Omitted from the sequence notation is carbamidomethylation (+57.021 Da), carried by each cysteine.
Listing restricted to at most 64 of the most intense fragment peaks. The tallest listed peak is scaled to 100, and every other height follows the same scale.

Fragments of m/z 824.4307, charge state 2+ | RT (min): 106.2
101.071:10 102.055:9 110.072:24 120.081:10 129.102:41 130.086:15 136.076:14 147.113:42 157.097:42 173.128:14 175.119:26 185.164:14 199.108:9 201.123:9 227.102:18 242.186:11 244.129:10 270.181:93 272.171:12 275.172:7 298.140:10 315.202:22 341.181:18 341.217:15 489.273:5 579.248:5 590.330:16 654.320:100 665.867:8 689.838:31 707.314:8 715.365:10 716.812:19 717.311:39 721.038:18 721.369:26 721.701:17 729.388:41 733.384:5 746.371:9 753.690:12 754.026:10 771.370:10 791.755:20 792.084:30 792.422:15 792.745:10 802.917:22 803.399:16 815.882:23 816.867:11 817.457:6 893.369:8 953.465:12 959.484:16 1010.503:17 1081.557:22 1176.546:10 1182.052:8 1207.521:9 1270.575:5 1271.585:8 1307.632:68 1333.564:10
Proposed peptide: [Carbamyl]-LLAPEAGSHPQQTQK, probability 0.99
PTMs: carbamylation on the N-terminus
Elemental formula: C70H114N22O24
Precursor error: +5.6 ppm
Intensity explained: 50%
Bond coverage: 7 of 14
Protein: Torsin-1A-interacting protein 2 (TOR1AIP2, Q8NFQ8)
Observed mass: 1646.847 Da
Residues the ladder does not order: P4-A6, G7-H9, P10-T13
Fragment ions:
imm. Q 101.071
imm. E 102.055
imm. H 110.072
a1 129.102
y1-NH3 130.086
y1 147.113
b1 157.097
PE-CO internal 199.108
PE internal 227.102
a2 242.186
b2 270.181
y2 275.172
APE internal 298.140
b3 341.217
PEAGSH internal 579.248
y12++ 654.320
y13++ 689.838
y6 729.388
y9 1010.503
y12 1307.632

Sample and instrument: Sample organism: Homo sapiens. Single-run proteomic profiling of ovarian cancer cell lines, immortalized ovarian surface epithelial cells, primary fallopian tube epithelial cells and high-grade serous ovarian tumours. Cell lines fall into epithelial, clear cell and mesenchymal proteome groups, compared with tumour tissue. Conditions of this sample: material: cell line; strain: SNU119. Protein digestion was performed with trypsin. Spectra were acquired by HCD fragmentation.